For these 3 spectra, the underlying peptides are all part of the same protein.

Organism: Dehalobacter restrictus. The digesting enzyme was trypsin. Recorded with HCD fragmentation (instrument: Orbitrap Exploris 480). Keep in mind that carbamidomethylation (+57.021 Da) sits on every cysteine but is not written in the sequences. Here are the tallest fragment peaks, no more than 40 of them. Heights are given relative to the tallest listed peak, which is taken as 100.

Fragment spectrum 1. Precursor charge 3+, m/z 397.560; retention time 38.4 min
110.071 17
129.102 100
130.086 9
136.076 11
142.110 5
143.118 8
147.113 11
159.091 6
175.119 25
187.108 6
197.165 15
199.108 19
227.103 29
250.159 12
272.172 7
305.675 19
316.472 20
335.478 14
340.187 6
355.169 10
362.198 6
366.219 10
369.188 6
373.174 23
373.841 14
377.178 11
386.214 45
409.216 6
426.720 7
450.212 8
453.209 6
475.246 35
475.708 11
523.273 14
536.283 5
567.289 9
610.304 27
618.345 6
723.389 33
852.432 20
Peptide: KIPELSHPNR
Confidence in the match: 0.99
Explained peaks:
386.214 y3
475.246 y8^2+
723.389 y6
610.304 y5
175.119 y1
852.432 y7
110.071 imm(H)
523.273 y4
426.720 y7^2+
340.187 internal IPE
362.198 y6^2+
369.188 y3-17

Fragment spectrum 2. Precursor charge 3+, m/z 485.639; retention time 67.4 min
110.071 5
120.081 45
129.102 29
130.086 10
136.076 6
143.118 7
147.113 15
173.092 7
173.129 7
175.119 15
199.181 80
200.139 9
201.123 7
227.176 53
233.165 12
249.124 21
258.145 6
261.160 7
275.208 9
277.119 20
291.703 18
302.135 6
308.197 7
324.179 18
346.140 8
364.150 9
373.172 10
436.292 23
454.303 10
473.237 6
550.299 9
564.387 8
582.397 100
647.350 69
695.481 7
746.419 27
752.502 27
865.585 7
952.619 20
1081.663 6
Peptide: ILFESLGLPPLKK
Confidence in the match: 0.99
Explained peaks:
582.397 y5
199.181 a2
227.176 b2
120.081 imm(F)
129.102 y1-18
752.502 y7
436.292 internal PPLK
249.124 internal FE-28
952.619 y9
277.119 internal FE
291.703 y5^2+
147.113 y1
233.165 internal LF-28
130.086 y1-17
364.150 internal FES
275.208 y2
346.140 internal FES-18
261.160 internal LF
865.585 y8
173.129 internal SL-28
201.123 internal SL
308.197 internal LPP
695.481 y6
258.145 internal SLG
1081.663 y10

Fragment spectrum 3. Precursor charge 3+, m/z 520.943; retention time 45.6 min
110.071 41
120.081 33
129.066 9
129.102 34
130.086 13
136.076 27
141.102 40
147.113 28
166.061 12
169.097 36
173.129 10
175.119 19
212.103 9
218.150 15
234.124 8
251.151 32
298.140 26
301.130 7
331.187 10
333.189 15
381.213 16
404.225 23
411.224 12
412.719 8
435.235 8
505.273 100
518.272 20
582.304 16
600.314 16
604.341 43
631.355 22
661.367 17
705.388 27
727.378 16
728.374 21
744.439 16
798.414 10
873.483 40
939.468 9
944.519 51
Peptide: IHTTFQQTVTATGR
Confidence in the match: 0.99
Explained peaks:
505.273 y5
604.341 y6
110.071 imm(H)
120.081 imm(F)
251.151 b2
705.388 y7
404.225 y4
728.374 b6
175.119 y1
582.304 b5-18
600.314 b5
333.189 y3
939.468 b8-18
435.235 b4-18

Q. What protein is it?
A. DNA polymerase I (polA, A0A857DJX1).

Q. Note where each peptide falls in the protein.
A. ILFESLGLPPLKK (561-573), IHTTFQQTVTATGR (624-637), KIPELSHPNR (794-803).

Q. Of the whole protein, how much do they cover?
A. They account for 37 of the protein's 905 residues (4%).